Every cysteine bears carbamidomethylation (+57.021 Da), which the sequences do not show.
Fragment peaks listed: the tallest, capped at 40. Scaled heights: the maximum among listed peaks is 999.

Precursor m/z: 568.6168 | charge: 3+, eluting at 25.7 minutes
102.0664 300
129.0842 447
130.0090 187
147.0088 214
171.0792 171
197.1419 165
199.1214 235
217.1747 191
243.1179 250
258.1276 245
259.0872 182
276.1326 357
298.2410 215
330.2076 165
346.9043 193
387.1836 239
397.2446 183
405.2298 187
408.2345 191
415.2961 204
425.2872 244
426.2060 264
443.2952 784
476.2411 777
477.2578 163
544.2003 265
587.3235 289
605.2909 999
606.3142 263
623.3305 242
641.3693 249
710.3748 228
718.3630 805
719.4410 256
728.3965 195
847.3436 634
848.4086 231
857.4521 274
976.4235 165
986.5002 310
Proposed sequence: KNSIPTSEEIEAEEK
Confidence in the match: strong
Formula: C71H118N18O30 | Error: +1.4 ppm | Matched intensity: 34% | Neutral mass: 1702.829 Da | Residues the ladder does not order: K1-T6, A12-K15
Fragment assignments: {"387.1836": "y3-H2O", "476.2411": "y4", "605.2909": "y5", "641.3693": "b6", "710.3748": "b7-H2O", "718.3630": "y6", "728.3965": "b7", "857.4521": "b8", "986.5002": "b9"}

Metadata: Experimental condition: run type: standard. MS2 fragmentation method: HCD. Material: synthetic peptides.